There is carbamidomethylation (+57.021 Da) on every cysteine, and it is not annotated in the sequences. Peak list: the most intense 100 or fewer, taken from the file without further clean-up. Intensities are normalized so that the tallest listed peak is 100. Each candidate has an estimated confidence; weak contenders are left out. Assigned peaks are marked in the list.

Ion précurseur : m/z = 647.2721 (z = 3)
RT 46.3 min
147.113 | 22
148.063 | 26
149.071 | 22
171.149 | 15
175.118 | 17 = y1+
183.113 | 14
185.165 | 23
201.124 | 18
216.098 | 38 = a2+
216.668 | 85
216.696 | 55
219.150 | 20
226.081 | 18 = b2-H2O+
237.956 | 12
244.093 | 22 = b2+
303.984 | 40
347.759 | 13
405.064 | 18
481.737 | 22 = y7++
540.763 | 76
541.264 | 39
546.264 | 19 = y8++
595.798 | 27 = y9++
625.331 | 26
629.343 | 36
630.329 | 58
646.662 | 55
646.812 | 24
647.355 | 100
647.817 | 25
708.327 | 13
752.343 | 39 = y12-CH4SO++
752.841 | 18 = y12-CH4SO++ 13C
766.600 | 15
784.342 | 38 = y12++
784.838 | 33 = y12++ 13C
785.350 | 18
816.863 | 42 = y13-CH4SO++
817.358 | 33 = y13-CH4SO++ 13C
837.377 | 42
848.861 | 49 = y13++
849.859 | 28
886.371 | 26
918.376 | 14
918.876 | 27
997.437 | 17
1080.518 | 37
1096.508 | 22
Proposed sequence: NEEDDM[+15.9949]VEMEEERLR
Assignment confidence: highly likely, 90%
Mods: oxidation on M6
Theoretical neutral mass: 1938.7935 Da
Intensity explained: 28%
Bonds covered: 6 of 14
From protein: Nucleobindin 2 (NUCB2, F6Q8A8)
Residues: 296-310
Organism: Bos taurus
Order taken from the database: N1-E2, D4-M6, M9-L14

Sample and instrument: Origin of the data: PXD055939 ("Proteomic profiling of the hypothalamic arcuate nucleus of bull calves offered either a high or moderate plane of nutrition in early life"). Sample origin: Bos taurus. Digestion enzyme: trypsin. Setup: Q Exactive HF, HCD.